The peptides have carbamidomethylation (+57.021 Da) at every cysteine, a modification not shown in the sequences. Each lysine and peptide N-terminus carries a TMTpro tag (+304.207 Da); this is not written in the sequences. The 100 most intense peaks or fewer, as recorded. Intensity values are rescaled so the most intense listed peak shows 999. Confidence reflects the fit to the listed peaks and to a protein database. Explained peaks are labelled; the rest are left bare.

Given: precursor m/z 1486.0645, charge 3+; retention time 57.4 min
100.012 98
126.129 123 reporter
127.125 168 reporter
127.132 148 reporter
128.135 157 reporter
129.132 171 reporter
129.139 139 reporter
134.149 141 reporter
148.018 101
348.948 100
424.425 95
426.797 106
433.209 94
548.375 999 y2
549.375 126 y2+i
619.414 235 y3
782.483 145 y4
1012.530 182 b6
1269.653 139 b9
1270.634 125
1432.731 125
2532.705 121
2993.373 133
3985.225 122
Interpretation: SIQYTDAGEYICTASNTIGQDSQSM[+15.9949]YLEVQYAPK
Confidence in the match: 0.60
Neutral mass: 4455.172 Da

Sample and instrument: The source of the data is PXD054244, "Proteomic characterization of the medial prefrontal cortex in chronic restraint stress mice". This one is from Mus musculus. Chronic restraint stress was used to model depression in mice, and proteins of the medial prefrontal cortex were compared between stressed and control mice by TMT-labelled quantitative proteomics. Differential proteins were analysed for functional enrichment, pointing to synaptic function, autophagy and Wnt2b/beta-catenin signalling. Sample details: material: medial prefrontal cortex. Peptides were produced with trypsin as the protease. Note that the instrument was Orbitrap Fusion Lumos.